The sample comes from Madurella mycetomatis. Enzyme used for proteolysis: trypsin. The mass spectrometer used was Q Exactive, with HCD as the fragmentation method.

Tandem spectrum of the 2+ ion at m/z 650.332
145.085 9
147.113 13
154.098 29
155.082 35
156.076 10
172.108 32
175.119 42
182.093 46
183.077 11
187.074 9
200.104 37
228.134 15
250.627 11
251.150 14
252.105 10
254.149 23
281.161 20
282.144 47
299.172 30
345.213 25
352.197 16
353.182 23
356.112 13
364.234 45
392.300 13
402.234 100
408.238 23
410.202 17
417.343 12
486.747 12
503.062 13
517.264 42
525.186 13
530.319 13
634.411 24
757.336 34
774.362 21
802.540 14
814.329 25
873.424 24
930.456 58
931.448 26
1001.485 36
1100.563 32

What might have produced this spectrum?
QAVAGVQEDGPTK
Certainty: almost certain, 99%

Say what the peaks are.
y1: 147.113
y3: 345.213
y4: 402.234
y5: 517.264
y7: 774.362
y8: 873.424
y9: 930.456
y10: 1001.485
y11: 1100.563
b2: 200.104
b3: 299.172
y7-NH3: 757.336
b2-H2O: 182.093
b2-NH3: 183.077
b3-H2O: 281.161
b3-NH3: 282.144
b4-H2O: 352.197
b4-NH3: 353.182
b5-NH3: 410.202
a2: 172.108
internal GP: 155.082
internal VQ: 228.134

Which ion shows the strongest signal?
m/z 402.234 is labelled y4, which refers to the last 4 residues (GPTK), charge 1+.

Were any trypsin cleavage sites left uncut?
None.